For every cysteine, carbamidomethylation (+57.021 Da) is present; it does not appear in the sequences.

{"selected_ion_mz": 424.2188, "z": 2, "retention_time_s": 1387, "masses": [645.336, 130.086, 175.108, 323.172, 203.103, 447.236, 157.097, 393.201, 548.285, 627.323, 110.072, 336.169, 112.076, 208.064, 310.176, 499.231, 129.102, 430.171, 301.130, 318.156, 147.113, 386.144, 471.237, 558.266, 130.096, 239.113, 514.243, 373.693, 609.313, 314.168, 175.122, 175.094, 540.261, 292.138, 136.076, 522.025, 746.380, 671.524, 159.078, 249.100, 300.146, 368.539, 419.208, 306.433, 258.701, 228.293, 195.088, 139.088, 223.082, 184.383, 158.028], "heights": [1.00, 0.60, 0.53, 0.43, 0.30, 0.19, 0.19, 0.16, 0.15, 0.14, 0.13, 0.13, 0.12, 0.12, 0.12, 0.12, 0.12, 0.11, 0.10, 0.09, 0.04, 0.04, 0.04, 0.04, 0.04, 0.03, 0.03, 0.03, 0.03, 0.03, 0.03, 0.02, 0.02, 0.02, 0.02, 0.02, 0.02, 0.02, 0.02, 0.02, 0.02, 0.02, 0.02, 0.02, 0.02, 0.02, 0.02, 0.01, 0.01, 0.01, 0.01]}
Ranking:
* TTPTHYK (confidence 99%)
Mods: none
Monoisotopic mass: 846.4236 Da
Precursor mass error: -0.6 ppm
Matched intensity: 77%
Bond coverage: 6 of 6
Source protein: Nuclear pore complex protein Nup98-Nup96 (NUP98, P52948)
Taxon: Homo sapiens
Annotated peaks:
110.07: H immonium
129.10: y1-H2O
130.09: y1-NH3
136.08: Y immonium
147.11: y1
175.11: a2
203.10: b2
239.11: int TH
301.13: int HY
310.18: y2
314.17: y5-H2O++
318.16: int PTH-H2O
323.17: y5++
336.17: int PTH
373.69: y6++
447.24: y3
499.23: int PTHY
548.29: y4
627.32: y5-H2O
645.34: y5
746.38: y6

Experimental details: Species: Homo sapiens. Peptide fragmentation: HCD.